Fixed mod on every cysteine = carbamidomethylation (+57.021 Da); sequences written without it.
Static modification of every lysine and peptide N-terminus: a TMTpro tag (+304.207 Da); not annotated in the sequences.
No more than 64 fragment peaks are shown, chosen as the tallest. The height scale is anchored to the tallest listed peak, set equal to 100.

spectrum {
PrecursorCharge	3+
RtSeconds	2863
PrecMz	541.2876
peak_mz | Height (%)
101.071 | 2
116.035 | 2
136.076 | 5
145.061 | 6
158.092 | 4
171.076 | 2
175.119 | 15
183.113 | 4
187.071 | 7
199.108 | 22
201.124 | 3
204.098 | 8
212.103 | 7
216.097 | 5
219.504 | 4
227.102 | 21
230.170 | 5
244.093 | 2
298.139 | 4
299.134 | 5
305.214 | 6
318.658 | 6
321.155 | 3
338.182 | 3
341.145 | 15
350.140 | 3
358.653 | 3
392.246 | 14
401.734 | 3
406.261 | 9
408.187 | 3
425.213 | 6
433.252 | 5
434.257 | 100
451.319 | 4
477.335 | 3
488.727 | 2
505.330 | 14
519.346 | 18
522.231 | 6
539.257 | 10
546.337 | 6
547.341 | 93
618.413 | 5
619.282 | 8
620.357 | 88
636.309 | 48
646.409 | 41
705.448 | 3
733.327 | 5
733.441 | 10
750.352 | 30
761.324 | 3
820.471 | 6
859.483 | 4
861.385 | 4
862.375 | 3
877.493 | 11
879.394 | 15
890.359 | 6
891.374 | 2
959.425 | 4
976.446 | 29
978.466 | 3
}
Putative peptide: EIVPENPNSYR - very strong, 99%
Chemical formula: C65[13C]7H113N17[15N]2O23 | Precursor error: -1.4 ppm | Intensity explained: 70% | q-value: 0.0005 | Observed mass: 1620.841 Da
Ion assignments: y1 175.119, y2 338.182, y3 425.213, y4 539.257, y5 636.309, y5 2+ 318.658, y6 750.352, y7 879.394, y8 976.446, y8 2+ 488.727, b1 434.257, b2 547.341, b3 646.409, y1-NH3 158.092, y2-NH3 321.155, y3-NH3 408.187, y4-NH3 522.231, y5-NH3 619.282, y6-NH3 733.327, y7-H2O 861.385, y7-NH3 862.375, y8-NH3 959.425, a1 406.261, a2 519.346, a3 618.413, internal PE-CO 199.108, internal NP 212.103, internal EN-CO 216.097, internal PE 227.102, internal EN 244.093, internal PNS 299.134, internal PEN 341.145, imm(Y) 136.076, whole tag 305.214

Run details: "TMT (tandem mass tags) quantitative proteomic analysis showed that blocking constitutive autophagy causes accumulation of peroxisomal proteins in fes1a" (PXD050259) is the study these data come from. In terms of species, the sample is from Arabidopsis thaliana. Conditions of this sample: material: seedlings; medium: MS solid medium. Digest: trypsin. Instrument: Q Exactive HF (fragmentation by HCD).